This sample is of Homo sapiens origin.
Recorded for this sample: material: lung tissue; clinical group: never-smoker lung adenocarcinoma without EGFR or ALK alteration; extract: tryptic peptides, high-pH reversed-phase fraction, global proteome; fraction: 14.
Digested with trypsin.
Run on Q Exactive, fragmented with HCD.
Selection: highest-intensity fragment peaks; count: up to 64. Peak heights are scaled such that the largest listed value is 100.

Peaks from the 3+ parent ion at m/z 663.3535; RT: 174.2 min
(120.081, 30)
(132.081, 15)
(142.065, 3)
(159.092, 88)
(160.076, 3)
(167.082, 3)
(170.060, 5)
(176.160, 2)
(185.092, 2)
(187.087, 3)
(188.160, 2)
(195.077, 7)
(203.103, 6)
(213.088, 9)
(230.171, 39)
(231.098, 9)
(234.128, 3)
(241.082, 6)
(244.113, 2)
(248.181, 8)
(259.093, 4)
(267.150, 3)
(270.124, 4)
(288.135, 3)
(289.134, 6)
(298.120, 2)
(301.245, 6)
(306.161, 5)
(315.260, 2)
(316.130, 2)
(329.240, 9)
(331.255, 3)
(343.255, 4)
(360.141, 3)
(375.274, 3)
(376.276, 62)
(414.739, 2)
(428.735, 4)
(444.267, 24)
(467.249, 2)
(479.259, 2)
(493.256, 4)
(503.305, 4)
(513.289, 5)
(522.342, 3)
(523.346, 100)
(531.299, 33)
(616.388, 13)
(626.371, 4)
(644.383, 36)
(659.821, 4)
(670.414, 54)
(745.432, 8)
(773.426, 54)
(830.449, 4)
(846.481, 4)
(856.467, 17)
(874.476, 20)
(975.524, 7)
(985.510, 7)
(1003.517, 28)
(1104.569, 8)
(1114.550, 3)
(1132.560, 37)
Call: [+229.1629]-VDSLETEEWFFK[+229.1629] - confident, 99%
Mods: a TMT 6/10/11-plex tag on the N-terminus and a TMT 6/10/11-plex tag on K12; Theoretical neutral mass: 1987.0344 Da; Error: +2.1 ppm; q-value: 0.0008; Protein: Tyrosine-protein kinase HCK (HCK, P08631); Taxon: Homo sapiens
Fragment ions:
immonium F	120.081
immonium W	159.092
internal ET-CO	203.103
internal ET-H2O	213.088
whole tag	230.171
internal ET	231.098
internal EE-H2O	241.082
internal EE	259.093
internal EW-CO	288.135
internal EW-H2O	298.120
a_1+	301.245
internal EW	316.130
b_1+	329.240
internal ETE	360.141
y_1+	376.276
b_2+	444.267
a_3+	503.305
b_3-H2O+	513.289
y_2+	523.346
b_3+	531.299
a_4+	616.388
b_4-H2O+	626.371
b_4+	644.383
y_3+	670.414
a_5+	745.432
b_5+	773.426
a_6+	846.481
b_6-H2O+	856.467
b_6+	874.476
a_7+	975.524
b_7-H2O+	985.510
b_7+	1003.517
a_8+	1104.569
b_8-H2O+	1114.550
b_8+	1132.560